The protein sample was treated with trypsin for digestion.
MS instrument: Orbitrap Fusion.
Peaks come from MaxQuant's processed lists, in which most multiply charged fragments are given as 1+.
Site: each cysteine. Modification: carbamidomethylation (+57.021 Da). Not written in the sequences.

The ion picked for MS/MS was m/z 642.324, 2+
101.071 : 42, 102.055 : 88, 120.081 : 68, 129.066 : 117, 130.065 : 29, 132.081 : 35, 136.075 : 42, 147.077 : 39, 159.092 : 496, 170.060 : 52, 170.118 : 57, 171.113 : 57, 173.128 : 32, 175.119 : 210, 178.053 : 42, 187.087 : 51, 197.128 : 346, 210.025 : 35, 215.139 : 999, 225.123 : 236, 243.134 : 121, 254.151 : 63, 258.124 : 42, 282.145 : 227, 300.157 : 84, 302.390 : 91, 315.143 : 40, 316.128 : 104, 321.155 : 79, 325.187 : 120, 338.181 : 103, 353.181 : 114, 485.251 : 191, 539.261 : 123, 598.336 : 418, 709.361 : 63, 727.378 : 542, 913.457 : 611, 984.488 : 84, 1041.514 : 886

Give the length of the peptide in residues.
It contains 10 residues.

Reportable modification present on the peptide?
No, none to report.

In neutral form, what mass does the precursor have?
Multiplying (m/z − 1.00728) by 2 gives a neutral mass of 1282.633 Da.

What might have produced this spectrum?
* EIGAWELFYR, very high

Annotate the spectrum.
y1 at 175.12 | y2 at 338.18 | y3 at 485.25 | y4 at 598.34 | y5 at 727.38 | y6 at 913.46 | y7 at 984.49 | y8 at 1041.51 | b2 at 243.13 | b3 at 300.16 | y2-NH3 at 321.16 | y5-H2O at 709.36 | b2-H2O at 225.12 | b3-H2O at 282.15 | b4-H2O at 353.18 | b5-H2O at 539.26 | a1 at 102.06 | a2 at 215.14 | internal GA-CO at 101.07 | internal GA at 129.07 | internal IG at 171.11 | internal AW at 258.12 | internal GAW at 315.14 | internal WE at 316.13 | imm(F) at 120.08 | imm(Y) at 136.08 | imm(W) at 159.09

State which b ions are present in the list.
b2 and b3.

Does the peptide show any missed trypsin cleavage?
Zero missed sites.

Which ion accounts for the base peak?
m/z 215.139, ion a2, the first 2 residues (EI), charge 1+, minus CO.

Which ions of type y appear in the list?
y1, y2, y3, y4, y5, y6, y7 and y8.